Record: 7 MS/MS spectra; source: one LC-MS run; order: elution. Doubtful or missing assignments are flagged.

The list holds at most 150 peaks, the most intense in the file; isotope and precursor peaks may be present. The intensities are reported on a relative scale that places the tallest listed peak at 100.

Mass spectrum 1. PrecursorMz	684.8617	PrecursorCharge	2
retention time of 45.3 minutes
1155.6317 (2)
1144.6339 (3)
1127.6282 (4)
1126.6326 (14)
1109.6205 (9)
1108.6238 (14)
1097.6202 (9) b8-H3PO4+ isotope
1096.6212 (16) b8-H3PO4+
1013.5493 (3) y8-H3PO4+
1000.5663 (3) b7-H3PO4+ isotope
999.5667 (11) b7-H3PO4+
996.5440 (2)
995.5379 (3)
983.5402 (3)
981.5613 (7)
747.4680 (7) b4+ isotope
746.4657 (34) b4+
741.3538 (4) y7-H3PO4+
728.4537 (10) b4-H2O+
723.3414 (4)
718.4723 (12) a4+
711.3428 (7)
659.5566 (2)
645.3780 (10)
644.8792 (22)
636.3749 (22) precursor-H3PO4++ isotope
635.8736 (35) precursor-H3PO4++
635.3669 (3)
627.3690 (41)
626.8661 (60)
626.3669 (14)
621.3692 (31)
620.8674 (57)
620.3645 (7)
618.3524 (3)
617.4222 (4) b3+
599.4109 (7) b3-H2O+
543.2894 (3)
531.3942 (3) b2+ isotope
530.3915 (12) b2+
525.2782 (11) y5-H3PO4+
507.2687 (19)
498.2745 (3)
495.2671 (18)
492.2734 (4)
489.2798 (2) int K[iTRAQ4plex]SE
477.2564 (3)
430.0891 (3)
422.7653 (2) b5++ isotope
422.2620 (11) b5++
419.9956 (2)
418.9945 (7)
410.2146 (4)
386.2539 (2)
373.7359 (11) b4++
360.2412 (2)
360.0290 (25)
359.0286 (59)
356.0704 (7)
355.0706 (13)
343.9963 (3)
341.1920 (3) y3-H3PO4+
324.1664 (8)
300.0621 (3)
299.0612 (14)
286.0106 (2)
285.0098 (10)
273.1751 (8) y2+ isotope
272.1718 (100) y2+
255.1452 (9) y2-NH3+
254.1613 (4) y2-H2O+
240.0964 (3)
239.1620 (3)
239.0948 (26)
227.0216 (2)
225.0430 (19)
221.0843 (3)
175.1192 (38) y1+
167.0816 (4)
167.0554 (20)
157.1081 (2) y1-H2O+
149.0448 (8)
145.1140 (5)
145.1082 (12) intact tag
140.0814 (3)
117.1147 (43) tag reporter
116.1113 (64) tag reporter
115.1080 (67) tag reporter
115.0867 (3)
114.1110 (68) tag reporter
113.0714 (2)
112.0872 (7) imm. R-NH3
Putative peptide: [iTRAQ4plex]-IK[iTRAQ4plex]SEPSS[Phospho]PR
Est. probability: 0.95

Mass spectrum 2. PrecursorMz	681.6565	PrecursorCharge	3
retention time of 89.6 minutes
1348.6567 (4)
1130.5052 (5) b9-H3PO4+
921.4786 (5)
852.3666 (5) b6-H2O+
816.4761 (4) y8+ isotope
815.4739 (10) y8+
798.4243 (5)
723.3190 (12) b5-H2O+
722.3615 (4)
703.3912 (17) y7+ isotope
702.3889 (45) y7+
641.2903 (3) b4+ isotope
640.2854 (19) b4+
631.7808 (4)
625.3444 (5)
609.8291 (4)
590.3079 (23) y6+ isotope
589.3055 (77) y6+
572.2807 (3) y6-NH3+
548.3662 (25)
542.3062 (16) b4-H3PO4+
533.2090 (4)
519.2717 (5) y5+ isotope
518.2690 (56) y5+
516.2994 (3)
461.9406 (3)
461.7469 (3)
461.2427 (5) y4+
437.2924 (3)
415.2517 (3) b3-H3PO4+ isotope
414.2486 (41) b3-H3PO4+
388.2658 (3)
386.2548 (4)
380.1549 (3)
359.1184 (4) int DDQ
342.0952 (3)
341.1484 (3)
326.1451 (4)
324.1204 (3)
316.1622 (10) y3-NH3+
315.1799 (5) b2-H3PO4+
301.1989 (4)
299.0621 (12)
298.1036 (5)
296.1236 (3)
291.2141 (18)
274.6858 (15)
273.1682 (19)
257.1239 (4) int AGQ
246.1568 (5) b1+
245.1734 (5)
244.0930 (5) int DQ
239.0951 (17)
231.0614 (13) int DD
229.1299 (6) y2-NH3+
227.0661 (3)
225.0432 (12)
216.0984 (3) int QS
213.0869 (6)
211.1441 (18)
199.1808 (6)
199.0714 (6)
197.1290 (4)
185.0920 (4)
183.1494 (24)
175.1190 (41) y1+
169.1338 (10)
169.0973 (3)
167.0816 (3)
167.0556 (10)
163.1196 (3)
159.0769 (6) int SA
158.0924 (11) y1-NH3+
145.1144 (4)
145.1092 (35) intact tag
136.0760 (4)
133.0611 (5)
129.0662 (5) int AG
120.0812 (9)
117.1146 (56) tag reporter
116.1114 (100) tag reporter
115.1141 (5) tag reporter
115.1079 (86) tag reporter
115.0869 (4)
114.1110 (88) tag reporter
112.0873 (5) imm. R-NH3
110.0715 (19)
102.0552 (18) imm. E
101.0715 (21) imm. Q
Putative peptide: [iTRAQ4plex]-TS[Phospho]VQTEDDQLIAGQSAR
Est. probability: 0.75
Also possible: [iTRAQ4plex]-T[Phospho]SVQTEDDQLIAGQSAR 0.20

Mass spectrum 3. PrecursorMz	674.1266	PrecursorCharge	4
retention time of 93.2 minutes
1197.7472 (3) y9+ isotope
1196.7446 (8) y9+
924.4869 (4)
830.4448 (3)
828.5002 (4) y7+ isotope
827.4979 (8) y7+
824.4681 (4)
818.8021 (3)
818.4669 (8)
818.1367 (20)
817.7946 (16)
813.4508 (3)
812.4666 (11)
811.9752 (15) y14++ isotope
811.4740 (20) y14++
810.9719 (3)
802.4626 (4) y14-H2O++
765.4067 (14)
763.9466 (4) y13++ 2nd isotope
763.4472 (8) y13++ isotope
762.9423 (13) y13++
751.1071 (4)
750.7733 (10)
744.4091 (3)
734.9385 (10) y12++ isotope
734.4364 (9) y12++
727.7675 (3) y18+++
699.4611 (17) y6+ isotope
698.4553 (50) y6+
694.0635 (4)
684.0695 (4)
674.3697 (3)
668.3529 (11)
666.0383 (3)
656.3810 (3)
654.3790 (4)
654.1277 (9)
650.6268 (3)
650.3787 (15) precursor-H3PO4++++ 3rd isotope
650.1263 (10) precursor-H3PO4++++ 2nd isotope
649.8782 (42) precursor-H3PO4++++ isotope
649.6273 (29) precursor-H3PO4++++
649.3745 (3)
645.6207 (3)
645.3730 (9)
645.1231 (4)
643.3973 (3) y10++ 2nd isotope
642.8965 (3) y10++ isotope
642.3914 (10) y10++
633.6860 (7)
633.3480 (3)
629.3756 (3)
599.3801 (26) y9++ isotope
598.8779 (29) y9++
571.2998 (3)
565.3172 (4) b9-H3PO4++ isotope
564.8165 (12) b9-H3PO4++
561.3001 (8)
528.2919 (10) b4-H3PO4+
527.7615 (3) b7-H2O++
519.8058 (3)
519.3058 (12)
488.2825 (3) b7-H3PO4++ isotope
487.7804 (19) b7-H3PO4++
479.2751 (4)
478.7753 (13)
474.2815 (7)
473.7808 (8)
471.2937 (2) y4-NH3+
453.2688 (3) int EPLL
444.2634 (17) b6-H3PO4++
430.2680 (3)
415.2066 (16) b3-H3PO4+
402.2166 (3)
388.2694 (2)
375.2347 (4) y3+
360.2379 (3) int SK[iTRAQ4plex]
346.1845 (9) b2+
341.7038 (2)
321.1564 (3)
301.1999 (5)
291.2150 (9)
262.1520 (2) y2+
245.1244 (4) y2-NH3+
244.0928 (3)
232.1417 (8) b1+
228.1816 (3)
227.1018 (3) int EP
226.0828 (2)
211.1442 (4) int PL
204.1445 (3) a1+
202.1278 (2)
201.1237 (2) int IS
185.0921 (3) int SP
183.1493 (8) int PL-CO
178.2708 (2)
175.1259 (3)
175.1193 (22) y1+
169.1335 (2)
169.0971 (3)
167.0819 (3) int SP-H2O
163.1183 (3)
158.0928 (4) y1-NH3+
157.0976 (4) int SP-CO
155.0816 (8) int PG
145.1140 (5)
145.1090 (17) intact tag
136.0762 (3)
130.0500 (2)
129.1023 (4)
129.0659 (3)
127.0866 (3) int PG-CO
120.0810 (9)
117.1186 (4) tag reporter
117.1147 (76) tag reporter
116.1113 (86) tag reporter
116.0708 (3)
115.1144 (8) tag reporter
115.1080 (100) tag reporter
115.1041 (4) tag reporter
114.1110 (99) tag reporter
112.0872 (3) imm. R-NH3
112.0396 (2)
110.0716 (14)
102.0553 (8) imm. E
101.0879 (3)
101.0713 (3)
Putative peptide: [iTRAQ4plex]-SNS[Phospho]ISK[iTRAQ4plex]SPGPSSPK[iTRAQ4plex]EPLLLSR
Est. probability: 0.55
Also possible: [iTRAQ4plex]-SNSISK[iTRAQ4plex]S[Phospho]PGPSSPK[iTRAQ4plex]EPLLLSR 0.25; [iTRAQ4plex]-SNSIS[Phospho]K[iTRAQ4plex]SPGPSSPK[iTRAQ4plex]EPLLLSR 0.05

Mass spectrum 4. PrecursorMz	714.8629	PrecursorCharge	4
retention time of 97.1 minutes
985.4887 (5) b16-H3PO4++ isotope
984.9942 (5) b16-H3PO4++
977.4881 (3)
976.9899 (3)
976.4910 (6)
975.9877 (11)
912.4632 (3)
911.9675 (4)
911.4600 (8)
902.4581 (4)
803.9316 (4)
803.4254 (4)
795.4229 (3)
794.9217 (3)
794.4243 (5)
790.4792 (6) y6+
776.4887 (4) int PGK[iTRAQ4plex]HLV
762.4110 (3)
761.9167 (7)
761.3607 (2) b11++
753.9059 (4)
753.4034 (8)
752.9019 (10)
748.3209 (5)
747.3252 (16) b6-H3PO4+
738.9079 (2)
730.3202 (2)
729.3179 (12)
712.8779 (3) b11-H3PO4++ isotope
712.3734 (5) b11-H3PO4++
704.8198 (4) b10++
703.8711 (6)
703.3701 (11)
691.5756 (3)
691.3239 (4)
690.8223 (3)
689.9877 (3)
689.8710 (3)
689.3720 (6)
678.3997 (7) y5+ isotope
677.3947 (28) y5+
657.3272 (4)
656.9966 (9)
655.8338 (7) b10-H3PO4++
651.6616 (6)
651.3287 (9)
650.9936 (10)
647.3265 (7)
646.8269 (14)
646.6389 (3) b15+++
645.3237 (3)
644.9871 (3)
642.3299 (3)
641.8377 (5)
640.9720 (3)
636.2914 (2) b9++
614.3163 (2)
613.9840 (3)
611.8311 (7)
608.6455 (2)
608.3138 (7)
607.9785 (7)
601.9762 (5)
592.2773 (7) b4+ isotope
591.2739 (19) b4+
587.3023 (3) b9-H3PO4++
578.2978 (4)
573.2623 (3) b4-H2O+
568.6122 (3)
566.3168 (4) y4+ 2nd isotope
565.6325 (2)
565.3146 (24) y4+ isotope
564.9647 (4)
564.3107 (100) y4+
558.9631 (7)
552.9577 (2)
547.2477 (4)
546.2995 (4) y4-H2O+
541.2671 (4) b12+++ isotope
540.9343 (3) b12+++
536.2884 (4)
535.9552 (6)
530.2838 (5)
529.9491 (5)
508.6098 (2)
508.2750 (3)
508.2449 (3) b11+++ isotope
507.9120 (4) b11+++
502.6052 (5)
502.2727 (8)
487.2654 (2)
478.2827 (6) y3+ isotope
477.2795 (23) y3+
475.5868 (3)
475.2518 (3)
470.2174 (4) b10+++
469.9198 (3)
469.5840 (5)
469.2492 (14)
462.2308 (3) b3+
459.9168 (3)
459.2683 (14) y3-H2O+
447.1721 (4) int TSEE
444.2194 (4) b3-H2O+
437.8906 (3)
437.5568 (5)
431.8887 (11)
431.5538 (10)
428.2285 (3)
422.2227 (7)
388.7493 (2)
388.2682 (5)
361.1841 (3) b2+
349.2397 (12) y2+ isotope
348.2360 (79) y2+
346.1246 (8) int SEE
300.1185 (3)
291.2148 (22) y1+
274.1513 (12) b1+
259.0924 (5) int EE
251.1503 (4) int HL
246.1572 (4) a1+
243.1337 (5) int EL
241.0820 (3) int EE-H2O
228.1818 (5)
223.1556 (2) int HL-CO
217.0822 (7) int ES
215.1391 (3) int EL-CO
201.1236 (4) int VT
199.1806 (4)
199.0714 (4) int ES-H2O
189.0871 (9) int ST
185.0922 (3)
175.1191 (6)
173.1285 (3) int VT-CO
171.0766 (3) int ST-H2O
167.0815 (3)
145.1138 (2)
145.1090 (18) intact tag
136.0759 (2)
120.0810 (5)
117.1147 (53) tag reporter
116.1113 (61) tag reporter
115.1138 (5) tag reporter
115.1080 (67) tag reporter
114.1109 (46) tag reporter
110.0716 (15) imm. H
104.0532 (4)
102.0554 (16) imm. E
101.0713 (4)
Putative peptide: [iTRAQ4plex]-ESTESS[Phospho]PGK[iTRAQ4plex]HLVTSEELISEGK[iTRAQ4plex]
Est. probability: 0.85
Also possible: [iTRAQ4plex]-ESTES[Phospho]SPGK[iTRAQ4plex]HLVTSEELISEGK[iTRAQ4plex] 0.15

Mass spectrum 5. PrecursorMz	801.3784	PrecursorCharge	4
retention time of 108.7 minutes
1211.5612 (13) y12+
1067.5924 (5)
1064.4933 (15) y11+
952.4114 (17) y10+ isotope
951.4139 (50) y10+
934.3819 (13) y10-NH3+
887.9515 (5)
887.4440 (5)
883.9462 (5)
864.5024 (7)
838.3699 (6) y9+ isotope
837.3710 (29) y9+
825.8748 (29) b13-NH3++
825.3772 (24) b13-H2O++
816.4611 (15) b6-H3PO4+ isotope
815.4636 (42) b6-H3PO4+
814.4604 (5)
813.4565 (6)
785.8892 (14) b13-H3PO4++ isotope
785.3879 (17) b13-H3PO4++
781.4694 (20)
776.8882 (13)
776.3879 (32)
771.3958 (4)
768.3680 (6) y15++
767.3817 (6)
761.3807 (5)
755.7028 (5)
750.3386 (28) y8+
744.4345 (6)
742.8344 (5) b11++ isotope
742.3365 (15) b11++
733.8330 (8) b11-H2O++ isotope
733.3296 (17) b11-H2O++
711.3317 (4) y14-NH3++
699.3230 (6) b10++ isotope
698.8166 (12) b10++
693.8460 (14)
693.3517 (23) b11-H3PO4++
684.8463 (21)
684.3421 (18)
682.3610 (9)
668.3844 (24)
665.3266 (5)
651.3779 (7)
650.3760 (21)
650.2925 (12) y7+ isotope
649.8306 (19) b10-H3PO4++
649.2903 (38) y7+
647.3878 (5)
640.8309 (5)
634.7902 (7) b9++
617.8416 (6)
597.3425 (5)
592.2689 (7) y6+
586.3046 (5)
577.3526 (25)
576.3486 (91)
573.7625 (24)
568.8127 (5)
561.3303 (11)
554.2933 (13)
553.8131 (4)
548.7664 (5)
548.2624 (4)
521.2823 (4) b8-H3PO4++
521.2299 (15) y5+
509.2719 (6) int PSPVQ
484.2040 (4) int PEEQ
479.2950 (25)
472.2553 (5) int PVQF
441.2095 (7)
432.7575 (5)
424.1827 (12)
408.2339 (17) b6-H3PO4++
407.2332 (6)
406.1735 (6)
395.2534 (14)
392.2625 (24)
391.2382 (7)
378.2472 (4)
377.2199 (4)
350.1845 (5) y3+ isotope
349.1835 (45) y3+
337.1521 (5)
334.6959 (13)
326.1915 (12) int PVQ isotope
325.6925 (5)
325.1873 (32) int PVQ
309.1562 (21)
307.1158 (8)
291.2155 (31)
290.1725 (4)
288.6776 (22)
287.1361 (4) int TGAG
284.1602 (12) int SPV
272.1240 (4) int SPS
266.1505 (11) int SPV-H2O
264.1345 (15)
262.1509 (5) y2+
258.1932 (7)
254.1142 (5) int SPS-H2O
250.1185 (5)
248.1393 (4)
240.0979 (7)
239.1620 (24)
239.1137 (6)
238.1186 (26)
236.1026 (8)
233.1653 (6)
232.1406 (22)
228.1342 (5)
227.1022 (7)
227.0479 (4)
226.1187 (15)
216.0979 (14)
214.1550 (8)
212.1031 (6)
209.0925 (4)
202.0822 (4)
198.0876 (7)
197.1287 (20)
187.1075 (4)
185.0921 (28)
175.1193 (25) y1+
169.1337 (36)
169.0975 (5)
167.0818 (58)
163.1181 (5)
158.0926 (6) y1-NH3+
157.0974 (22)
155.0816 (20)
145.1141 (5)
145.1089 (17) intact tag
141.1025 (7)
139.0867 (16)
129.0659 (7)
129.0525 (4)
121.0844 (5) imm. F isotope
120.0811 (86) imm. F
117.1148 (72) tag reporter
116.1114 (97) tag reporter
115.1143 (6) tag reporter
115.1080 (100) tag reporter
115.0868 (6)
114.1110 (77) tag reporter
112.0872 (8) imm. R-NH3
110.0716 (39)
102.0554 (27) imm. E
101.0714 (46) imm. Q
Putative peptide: [iTRAQ4plex]-TNGK[iTRAQ4plex]GS[Phospho]PEEQSPSPVQFINSTGAGDSSR
Est. probability: 0.75
Also possible: [iTRAQ4plex]-T[Phospho]NGK[iTRAQ4plex]GSPEEQSPSPVQFINSTGAGDSSR 0.25

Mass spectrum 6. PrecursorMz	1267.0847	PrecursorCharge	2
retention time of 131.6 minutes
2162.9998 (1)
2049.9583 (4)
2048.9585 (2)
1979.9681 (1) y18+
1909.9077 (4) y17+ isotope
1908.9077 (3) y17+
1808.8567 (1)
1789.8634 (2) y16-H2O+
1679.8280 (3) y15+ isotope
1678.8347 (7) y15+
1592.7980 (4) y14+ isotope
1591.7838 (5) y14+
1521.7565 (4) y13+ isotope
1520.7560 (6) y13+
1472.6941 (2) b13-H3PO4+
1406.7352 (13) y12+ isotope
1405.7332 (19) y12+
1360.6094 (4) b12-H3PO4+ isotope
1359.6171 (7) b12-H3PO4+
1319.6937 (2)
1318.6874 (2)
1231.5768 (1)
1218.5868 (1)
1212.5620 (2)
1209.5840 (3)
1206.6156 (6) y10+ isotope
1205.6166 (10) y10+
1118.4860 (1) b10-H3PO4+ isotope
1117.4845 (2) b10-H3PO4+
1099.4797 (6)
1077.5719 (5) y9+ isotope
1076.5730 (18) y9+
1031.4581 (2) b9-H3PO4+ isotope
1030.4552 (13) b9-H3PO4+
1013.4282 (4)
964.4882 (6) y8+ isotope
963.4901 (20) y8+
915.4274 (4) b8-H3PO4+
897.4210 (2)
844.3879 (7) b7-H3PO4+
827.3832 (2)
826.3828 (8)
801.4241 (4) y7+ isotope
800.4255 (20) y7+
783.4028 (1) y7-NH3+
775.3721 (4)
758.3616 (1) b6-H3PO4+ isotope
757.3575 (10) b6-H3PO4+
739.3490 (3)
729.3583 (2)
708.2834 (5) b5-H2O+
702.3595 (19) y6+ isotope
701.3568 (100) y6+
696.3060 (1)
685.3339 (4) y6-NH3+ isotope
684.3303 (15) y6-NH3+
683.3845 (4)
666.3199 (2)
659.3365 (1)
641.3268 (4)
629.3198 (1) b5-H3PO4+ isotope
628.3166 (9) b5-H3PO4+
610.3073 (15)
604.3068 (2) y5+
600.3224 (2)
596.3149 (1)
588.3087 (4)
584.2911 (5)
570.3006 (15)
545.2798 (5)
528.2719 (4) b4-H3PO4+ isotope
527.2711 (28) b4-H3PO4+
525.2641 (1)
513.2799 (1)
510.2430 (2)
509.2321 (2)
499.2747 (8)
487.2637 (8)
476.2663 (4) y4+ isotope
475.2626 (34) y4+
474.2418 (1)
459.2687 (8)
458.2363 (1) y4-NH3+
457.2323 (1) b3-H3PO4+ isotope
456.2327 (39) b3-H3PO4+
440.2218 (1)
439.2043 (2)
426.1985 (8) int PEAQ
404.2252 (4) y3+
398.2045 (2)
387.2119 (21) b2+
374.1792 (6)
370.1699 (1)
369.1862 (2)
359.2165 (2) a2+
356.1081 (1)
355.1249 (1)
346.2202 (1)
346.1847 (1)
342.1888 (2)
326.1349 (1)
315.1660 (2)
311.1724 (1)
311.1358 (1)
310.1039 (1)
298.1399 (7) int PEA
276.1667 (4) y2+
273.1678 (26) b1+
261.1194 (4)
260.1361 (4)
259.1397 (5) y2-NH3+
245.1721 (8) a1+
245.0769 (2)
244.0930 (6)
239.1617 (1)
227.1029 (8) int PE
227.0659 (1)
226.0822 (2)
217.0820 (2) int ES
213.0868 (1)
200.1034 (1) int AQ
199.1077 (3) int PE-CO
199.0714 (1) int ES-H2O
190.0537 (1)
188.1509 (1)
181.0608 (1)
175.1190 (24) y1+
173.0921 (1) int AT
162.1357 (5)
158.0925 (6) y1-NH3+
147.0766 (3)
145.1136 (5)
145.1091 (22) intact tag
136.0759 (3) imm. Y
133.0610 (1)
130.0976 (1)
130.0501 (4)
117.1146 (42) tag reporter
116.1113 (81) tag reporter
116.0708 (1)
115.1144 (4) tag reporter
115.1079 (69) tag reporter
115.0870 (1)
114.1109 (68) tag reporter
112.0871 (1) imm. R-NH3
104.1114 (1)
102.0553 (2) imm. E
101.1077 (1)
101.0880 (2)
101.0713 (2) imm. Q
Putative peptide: [iTRAQ4plex]-QNS[Phospho]ATESADSIEIYVPEAQTR
Est. probability: 0.99

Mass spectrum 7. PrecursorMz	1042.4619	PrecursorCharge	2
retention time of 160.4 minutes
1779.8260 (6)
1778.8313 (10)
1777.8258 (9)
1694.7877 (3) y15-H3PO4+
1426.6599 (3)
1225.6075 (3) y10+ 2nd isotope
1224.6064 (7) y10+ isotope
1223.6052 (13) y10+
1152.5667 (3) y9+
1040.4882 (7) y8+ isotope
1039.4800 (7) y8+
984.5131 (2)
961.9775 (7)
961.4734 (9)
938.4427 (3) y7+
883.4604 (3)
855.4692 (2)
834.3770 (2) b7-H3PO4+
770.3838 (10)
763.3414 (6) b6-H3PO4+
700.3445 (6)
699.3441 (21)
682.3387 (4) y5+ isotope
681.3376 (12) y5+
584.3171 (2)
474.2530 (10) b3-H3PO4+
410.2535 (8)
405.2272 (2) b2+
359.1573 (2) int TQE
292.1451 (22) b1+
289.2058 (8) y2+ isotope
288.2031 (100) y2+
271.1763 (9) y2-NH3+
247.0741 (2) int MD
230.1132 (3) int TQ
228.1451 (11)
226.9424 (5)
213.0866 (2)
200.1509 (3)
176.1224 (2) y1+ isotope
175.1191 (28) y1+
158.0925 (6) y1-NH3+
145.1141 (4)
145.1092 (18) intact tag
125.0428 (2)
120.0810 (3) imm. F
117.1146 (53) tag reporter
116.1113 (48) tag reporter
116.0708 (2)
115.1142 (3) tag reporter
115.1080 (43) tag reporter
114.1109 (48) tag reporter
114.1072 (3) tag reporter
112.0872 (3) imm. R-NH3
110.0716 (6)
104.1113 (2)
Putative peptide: [iTRAQ4plex]-M[Oxidation]IS[Phospho]SSDAITQEFMDLR
Est. probability: 0.75
Also possible: [iTRAQ4plex]-M[Oxidation]ISS[Phospho]SDAITQEFMDLR 0.15; [iTRAQ4plex]-M[Oxidation]ISSS[Phospho]DAITQEFMDLR 0.10

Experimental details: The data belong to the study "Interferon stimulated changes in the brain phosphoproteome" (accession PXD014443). The sample analysed here came from Mus musculus. Experimental condition: material: primary astrocytes; extract: singly phosphorylated peptides; fraction: 2. The proteins were cleaved with trypsin. Instrument | Q Exactive.